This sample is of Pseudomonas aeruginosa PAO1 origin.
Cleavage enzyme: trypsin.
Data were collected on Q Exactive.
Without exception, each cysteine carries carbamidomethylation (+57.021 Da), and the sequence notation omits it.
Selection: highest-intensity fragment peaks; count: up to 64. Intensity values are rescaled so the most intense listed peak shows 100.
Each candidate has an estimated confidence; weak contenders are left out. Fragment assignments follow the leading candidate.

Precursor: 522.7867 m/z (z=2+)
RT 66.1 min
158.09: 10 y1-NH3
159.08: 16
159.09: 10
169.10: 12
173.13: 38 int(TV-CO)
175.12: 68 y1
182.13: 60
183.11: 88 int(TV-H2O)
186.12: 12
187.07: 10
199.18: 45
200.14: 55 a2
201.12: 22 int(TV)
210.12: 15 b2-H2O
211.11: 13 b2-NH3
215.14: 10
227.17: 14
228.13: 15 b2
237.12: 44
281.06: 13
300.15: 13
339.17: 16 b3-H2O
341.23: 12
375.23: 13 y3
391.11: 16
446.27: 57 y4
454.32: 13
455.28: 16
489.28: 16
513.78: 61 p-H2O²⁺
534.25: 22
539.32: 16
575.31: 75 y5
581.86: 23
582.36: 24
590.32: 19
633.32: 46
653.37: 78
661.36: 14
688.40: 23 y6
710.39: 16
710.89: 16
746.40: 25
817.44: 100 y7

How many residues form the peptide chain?
9 residues.

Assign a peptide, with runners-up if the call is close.
QVELEATVR
Certainty: 0.99

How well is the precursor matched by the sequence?
That is an error of -2.2 ppm, since the calculated m/z is 522.7878.